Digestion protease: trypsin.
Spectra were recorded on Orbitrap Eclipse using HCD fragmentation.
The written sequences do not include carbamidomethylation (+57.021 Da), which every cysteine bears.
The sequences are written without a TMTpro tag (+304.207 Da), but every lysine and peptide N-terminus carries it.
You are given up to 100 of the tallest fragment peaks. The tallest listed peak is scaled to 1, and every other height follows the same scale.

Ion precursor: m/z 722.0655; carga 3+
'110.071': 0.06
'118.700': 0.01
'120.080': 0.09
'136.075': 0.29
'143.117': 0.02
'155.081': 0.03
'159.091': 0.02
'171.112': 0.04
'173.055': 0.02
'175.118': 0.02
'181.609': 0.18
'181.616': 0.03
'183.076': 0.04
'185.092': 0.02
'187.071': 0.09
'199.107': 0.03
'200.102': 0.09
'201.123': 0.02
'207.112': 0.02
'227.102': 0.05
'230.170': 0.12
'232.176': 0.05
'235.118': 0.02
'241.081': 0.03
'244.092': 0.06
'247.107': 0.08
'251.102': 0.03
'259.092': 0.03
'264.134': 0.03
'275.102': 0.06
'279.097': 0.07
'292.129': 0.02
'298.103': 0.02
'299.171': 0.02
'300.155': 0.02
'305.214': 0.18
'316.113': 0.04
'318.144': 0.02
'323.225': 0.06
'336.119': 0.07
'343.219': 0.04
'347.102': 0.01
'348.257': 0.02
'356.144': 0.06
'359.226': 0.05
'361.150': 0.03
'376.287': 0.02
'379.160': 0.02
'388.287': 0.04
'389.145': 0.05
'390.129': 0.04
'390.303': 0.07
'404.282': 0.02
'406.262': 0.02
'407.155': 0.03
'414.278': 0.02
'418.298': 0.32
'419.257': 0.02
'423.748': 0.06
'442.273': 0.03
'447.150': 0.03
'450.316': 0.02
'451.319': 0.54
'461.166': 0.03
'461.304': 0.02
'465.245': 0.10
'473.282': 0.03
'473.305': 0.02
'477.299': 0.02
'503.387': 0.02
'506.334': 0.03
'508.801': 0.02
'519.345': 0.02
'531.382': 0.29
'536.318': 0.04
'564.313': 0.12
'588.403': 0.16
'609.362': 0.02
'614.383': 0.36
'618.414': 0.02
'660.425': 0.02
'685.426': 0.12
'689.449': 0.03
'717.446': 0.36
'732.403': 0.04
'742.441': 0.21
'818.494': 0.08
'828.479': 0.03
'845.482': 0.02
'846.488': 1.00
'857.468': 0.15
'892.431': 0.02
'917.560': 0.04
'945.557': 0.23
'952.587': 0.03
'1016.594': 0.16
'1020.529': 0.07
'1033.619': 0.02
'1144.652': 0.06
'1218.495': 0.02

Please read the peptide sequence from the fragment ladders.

The neutral mass calculated from the precursor m/z 722.0655 and charge 3+ is 2163.175 Da.

y series, read from the C-terminus, beginning at water plus a proton (19.018):
y1 451.319: +432.301 = K(+304.21)
y2 614.383: +163.064 = Y
y3 685.426: +71.043 = A
y4 742.441: +57.015 = G
y5 857.468: +115.027 = D
y6 1020.529: +163.061 = Y
Beyond the last y ion, up to the whole peptide (MH+): 1143.65 = an unread stretch

b ladder from the N-terminus, baseline proton = 1.007:
b1 418.298: +417.291 = L/I with the terminal +304.21
b2 531.382: +113.084 = L/I
b3 588.403: +57.021 = G
b4 717.446: +129.043 = E
b5 846.488: +129.042 = E
b6 945.557: +99.069 = V
b7 1016.594: +71.037 = A
b8 1144.652: +128.058 = Q

The matched peptide is LLGEEVAQYDGAYK, calculated mass 2163.171 Da. Note that the steps do not separate L from I.

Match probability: 99%
Peaks accounted for: 136.075 (immonium Y), 143.117 (internal LG-CO), 171.112 (internal LG), 173.055 (internal DG), 187.071 (internal GE), 200.102 (internal AQ), 241.081 (internal EE-H2O), 244.092 (internal DGA), 251.102 (internal YD-CO), 259.092 (internal EE), 264.134 (internal QY-CO), 279.097 (internal YD), 292.129 (internal QY), 298.103 (internal GEE-H2O), 299.171 (internal VAQ), 300.155 (internal LGE), 305.214 (intact tag), 316.113 (internal GEE), 336.119 (internal YDG), 390.303 (a1), 407.155 (internal QYD), 418.298 (b1), 451.319 (y1), 503.387 (a2), 531.382 (b2), 588.403 (b3), 614.383 (y2), 685.426 (y3), 689.449 (a4), 717.446 (b4), 742.441 (y4), 818.494 (a5), 828.479 (b5-H2O), 846.488 (b5), 857.468 (y5), 917.560 (a6), 945.557 (b6), 1016.594 (b7), 1020.529 (y6), 1144.652 (b8)